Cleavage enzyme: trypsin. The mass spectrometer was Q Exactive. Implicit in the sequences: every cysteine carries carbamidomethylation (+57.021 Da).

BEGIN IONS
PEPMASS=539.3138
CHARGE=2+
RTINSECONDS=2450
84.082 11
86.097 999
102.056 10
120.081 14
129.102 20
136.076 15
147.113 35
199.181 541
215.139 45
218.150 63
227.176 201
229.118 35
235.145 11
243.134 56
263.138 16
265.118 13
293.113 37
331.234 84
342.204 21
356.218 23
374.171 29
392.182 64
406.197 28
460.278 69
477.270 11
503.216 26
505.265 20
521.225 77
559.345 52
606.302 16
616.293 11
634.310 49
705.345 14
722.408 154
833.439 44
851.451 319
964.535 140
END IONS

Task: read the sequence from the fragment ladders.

Precursor m/z 539.3138, charge 2+, neutral mass 1076.613 Da.

With water plus a proton (19.018) as the starting point, the y ladder from the C-terminus reads:
y1 147.113: +128.095 = K
y2 218.150: +71.037 = A
y3 331.234: +113.084 = L/I
y4 460.278: +129.044 = E
y5 559.345: +99.067 = V
y6 722.408: +163.063 = Y
y7 851.451: +129.043 = E
y8 964.535: +113.084 = L/I
From the last y ion up to MH+: 113.09 = L/I

b series from the N-terminal end, starting value H+ (1.007):
b2 227.176: +226.169 = tentatively L/I + L/I
b3 356.218: +129.042 = E

The matching peptide is ILEYVEIAK; 1076.612 Da is its calculated mass. The ladders do not distinguish L from I.

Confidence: secure, 99%
Peak annotations:
| m/z | ion |
|---|---|
| 84.08 | immonium K-17 |
| 86.10 | immonium L/I |
| 102.06 | immonium E |
| 129.10 | y1-18 |
| 136.08 | immonium Y |
| 147.11 | y1 |
| 199.18 | a2 |
| 215.14 | LE-28 internal |
| 218.15 | y2 |
| 227.18 | b2 |
| 229.12 | VE internal |
| 235.15 | YV-28 internal |
| 243.13 | LE internal |
| 263.14 | YV internal |
| 265.12 | EY-28 internal |
| 293.11 | EY internal |
| 331.23 | y3 |
| 342.20 | VEI internal |
| 356.22 | b3 |
| 374.17 | EYV-18 internal |
| 392.18 | EYV internal |
| 406.20 | LEY internal |
| 460.28 | y4 |
| 505.27 | LEYV internal |
| 521.23 | EYVE internal |
| 559.35 | y5 |
| 722.41 | y6 |
| 833.44 | y7-18 |
| 851.45 | y7 |
| 964.54 | y8 |